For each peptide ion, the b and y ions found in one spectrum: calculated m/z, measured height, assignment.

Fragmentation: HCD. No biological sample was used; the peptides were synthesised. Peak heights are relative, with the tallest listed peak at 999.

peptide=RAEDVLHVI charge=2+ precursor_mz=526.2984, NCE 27
132.102 = 55 = y1 | 231.170 = 63 = y2 | 368.229 = 56 = y3 | 411.217 = 999 = b7++ | 460.751 = 320 = b8++
472.215 = 47 = b4 | 571.283 = 44 = b5 | 684.367 = 379 = b6 | 821.426 = 155 = b7

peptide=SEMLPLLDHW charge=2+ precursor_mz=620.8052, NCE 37
205.097 = 71 = y1 | 217.082 = 999 = b2 | 342.156 = 304 = y2 | 348.122 = 245 = b3 | 390.706 = 61 = y6++
457.183 = 133 = y3 | 461.206 = 8 = b4 | 570.267 = 111 = y4 | 683.351 = 67 = y5 | 780.404 = 389 = y6
893.488 = 48 = y7 | 1024.528 = 33 = y8

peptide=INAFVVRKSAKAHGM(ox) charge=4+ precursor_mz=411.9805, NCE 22
166.053 = 21 = y1 | 187.093 = 3 = y5+++ | 223.075 = 20 = y2 | 228.134 = 69 = b2 | 280.136 = 2 = y5++
299.171 = 9 = b3 | 315.655 = 2 = y6++ | 359.171 = 9 = y7++ | 360.134 = 4 = y3 | 367.538 = 3 = y10+++
400.561 = 26 = y11+++ | 423.219 = 4 = y8++ | 431.171 = 8 = y4 | 449.584 = 112 = y12+++ | 473.263 = 630 = y13+++
474.949 = 5 = b13+++ | 501.269 = 10 = y9++ | 511.277 = 999 = y14+++ | 550.803 = 56 = y10++ | 559.266 = 6 = y5
600.338 = 144 = y11++ | 630.303 = 5 = y6 | 673.872 = 178 = y12++ | 709.390 = 17 = y13++ | 717.335 = 5 = y7

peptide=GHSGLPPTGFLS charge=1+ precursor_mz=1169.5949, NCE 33
195.088 = 54 = b2 | 219.134 = 11 = y2 | 282.120 = 17 = b3 | 339.141 = 63 = b4 | 452.225 = 105 = b5
549.278 = 26 = b6 | 621.324 = 83 = y6 | 718.377 = 999 = y7 | 831.461 = 12 = y8 | 951.468 = 23 = b10
1064.552 = 12 = b11

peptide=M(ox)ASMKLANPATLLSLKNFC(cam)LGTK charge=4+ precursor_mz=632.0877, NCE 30
147.113 = 76 = y1 | 219.080 = 254 = b2 | 248.160 = 54 = y2 | 305.182 = 68 = y3 | 306.112 = 50 = b3
375.188 = 75 = b7++ | 418.266 = 53 = y4 | 432.209 = 93 = b8++ | 437.152 = 22 = b4 | 480.736 = 122 = b9++
484.255 = 106 = y8++ | 516.254 = 71 = b10++ | 540.797 = 56 = y9++ | 554.980 = 611 = y15+++ | 565.247 = 26 = b5
566.778 = 55 = b11++ | 578.297 = 75 = y5 | 584.313 = 235 = y10++ | 623.320 = 55 = b12++ | 640.855 = 304 = y11++
678.331 = 64 = b6 | 697.066 = 97 = y19+++ | 697.397 = 303 = y12++ | 725.365 = 92 = y6 | 740.746 = 58 = y20+++
747.921 = 902 = y13++ | 749.368 = 187 = b7 | 769.757 = 317 = y21+++ | 783.440 = 234 = y14++ | 793.436 = 153 = y22+++
831.966 = 999 = y15++ | 839.408 = 237 = y7 | 863.411 = 262 = b8 | 888.987 = 113 = y16++ | 924.506 = 63 = y17++
967.503 = 128 = y8 | 981.048 = 95 = y18++ | 1080.587 = 32 = y9 | 1132.549 = 23 = b11 | 1167.619 = 139 = y10
1280.703 = 41 = y11